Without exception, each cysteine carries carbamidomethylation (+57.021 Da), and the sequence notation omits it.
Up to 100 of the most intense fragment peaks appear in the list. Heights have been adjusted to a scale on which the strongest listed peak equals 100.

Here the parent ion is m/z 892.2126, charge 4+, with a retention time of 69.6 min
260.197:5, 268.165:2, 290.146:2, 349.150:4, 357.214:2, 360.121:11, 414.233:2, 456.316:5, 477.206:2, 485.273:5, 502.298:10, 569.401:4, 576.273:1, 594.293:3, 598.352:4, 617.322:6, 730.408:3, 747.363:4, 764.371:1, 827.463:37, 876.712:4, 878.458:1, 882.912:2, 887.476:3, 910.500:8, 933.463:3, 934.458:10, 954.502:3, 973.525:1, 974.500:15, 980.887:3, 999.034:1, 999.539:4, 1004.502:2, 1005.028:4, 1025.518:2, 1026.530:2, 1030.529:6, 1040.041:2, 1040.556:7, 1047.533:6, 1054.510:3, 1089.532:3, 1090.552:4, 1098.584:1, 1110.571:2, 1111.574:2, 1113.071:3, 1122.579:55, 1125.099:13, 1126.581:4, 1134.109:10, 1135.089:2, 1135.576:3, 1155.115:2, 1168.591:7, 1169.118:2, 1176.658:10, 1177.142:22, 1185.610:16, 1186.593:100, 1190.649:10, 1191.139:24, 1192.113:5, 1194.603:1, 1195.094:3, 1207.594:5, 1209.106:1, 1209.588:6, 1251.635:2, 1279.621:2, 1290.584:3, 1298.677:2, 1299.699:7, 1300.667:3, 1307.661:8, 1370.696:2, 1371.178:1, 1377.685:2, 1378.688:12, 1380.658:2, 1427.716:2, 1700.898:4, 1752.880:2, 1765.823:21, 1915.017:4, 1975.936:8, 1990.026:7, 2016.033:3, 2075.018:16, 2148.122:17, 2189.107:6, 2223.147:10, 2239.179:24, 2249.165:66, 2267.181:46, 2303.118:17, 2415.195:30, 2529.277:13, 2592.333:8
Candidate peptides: {"SFNVETNPTRPIRPSPLTASTIPDM[Oxidation]PLDLVDR": "90%"}
Elemental formula: C155H253N43O51S; Backbone bonds with an ion: 11 of 31; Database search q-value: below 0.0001; From protein: Cyclic nucleotide-binding domain-containing protein (SMACR_09085, A0A8S8Z9X7); Protein positions: 33-64; Taxon: Sordaria macrospora; Precursor neutral mass: 3564.821 Da
Matched peaks: 290.146: y(2), 349.150: b(3), 360.121: int. PDM[Oxidation], 414.233: y(7)^2, 485.273: y(4)-17, 502.298: y(4), 617.322: y(5), 730.408: y(6), 827.463: y(7), 878.458: y(16)-17^2, 910.500: y(8)-64, 974.500: y(8), 1040.041: b(19)^2, 1089.532: y(9), 1122.579: y(10)-64, 1125.099: b(21)-18^2, 1134.109: b(21)^2, 1186.593: y(10), 1190.649: b(22)^2, 1990.026: b(18)-18, 2148.122: b(20)-18, 2239.179: a(21), 2249.165: b(21)-18, 2267.181: b(21), 2592.333: b(24)

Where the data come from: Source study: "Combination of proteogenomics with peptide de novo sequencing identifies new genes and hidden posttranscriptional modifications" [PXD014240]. The sample under study is from Sordaria macrospora. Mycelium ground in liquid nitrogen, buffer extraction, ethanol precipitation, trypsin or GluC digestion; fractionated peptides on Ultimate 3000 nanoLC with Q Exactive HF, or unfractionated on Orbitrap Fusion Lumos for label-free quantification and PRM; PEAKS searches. Protease for the digest: trypsin.